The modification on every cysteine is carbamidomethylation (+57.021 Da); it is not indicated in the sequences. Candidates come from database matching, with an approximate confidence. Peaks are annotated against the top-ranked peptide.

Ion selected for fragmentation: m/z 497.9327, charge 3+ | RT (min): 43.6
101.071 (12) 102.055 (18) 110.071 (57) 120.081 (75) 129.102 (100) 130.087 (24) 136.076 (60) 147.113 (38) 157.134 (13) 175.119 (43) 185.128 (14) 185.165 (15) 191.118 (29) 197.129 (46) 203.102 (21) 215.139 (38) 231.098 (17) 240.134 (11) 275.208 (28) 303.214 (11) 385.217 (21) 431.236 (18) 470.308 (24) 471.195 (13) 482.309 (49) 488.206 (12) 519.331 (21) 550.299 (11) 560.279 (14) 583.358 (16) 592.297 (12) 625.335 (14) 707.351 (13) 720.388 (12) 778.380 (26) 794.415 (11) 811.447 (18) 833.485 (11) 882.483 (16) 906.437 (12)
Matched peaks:
  102.055 a1
  129.102 y1-H2O
  130.087 y1-NH3
  147.113 y1
  215.139 a2
  275.208 y2
  592.297 y5
  625.335 y11 2+
  720.388 y6
Assignment: ELTESVLKDSDKK - 0.99
PTMs: none
Formula: C63H110N16O25
Monoisotopic mass: 1490.7828 Da
Precursor error: -4.4 ppm
Precursor neutral mass: 1490.776 Da

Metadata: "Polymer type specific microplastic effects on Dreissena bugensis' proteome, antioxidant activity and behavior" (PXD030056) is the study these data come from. In terms of species, the sample is from Dreissena rostriformis bugensis. The sample: material: digestive gland. Protease used: trypsin. Analysis was carried out on Q Exactive HF-X.